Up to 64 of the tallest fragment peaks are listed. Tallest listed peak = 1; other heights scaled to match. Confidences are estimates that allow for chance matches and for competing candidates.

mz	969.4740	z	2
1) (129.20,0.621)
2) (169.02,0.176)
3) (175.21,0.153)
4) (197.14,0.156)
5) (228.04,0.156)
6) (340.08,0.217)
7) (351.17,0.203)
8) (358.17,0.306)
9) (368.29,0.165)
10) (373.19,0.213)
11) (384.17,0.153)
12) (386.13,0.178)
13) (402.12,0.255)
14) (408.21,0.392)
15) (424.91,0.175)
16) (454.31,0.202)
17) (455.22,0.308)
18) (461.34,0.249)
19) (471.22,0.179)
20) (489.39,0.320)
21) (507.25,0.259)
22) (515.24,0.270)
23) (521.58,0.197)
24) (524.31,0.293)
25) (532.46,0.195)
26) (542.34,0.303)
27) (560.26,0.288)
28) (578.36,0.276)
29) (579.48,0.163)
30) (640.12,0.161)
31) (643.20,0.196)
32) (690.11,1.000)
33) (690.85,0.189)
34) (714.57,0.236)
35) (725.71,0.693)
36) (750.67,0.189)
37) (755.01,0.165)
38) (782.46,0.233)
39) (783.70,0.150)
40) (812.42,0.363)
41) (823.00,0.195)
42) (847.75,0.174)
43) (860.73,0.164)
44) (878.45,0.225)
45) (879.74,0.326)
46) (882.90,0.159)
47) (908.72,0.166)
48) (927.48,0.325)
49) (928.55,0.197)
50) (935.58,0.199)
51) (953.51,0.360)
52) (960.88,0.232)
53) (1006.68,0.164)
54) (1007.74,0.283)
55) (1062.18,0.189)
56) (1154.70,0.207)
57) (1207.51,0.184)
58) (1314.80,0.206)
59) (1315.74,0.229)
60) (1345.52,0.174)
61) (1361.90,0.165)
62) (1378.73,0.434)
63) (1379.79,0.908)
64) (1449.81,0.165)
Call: SSSGGLAPQM[+15.9949]GAGGSVGLGGKF (prob. 0.90)
Modified residues: oxidation on M10; Theoretical neutral mass: 1936.9313 Da; Mass error: +1.1 ppm; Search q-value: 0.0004; Protein match: Lipoprotein (KEC54_17305, A0A1P8QSJ1); Organism: Methylorubrum extorquens; Stretches of unproven order: S3-L6, P8-M10, G11-A12, G13-V16, G17-L18, G20-F22
Fragment annotation:
1) (129.20,0.621) ?
2) (169.02,0.176) ?
3) (175.21,0.153) b2
4) (197.14,0.156) ?
5) (228.04,0.156) ?
6) (340.08,0.217) ?
7) (351.17,0.203) y3
8) (358.17,0.306) b5-H2O
9) (368.29,0.165) ?
10) (373.19,0.213) ?
11) (384.17,0.153) ?
12) (386.13,0.178) ?
13) (402.12,0.255) ?
14) (408.21,0.392) y4
15) (424.91,0.175) ?
16) (454.31,0.202) ?
17) (455.22,0.308) ?
18) (461.34,0.249) a6
19) (471.22,0.179) b6-H2O
20) (489.39,0.320) b6
21) (507.25,0.259) ?
22) (515.24,0.270) ?
23) (521.58,0.197) ?
24) (524.31,0.293) ?
25) (532.46,0.195) ?
26) (542.34,0.303) b7-H2O
27) (560.26,0.288) b7
28) (578.36,0.276) y6
29) (579.48,0.163) ?
30) (640.12,0.161) ?
31) (643.20,0.196) ?
32) (690.11,1.000) y15 2+
33) (690.85,0.189) ?
34) (714.57,0.236) ?
35) (725.71,0.693) y16 2+
36) (750.67,0.189) ?
37) (755.01,0.165) ?
38) (782.46,0.233) ?
39) (783.70,0.150) ?
40) (812.42,0.363) ?
41) (823.00,0.195) ?
42) (847.75,0.174) ?
43) (860.73,0.164) ?
44) (878.45,0.225) y10
45) (879.74,0.326) ?
46) (882.90,0.159) ?
47) (908.72,0.166) ?
48) (927.48,0.325) ?
49) (928.55,0.197) ?
50) (935.58,0.199) ?
51) (953.51,0.360) ?
52) (960.88,0.232) ?
53) (1006.68,0.164) y12
54) (1007.74,0.283) ?
55) (1062.18,0.189) ?
56) (1154.70,0.207) ?
57) (1207.51,0.184) ?
58) (1314.80,0.206) ?
59) (1315.74,0.229) ?
60) (1345.52,0.174) ?
61) (1361.90,0.165) ?
62) (1378.73,0.434) y15
63) (1379.79,0.908) ?
64) (1449.81,0.165) y16

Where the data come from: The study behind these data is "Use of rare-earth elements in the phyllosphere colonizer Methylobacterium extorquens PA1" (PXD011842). The analysed material came from Methylorubrum extorquens PA1. Sample details: strain: PA1; material: bacterial cells; setting: in planta (Arabidopsis thaliana phyllosphere). The proteins were cleaved with trypsin. MS/MS on Orbitrap Fusion, fragmentation by HCD. Fragment masses are of low resolution, good to about 0.5 m/z.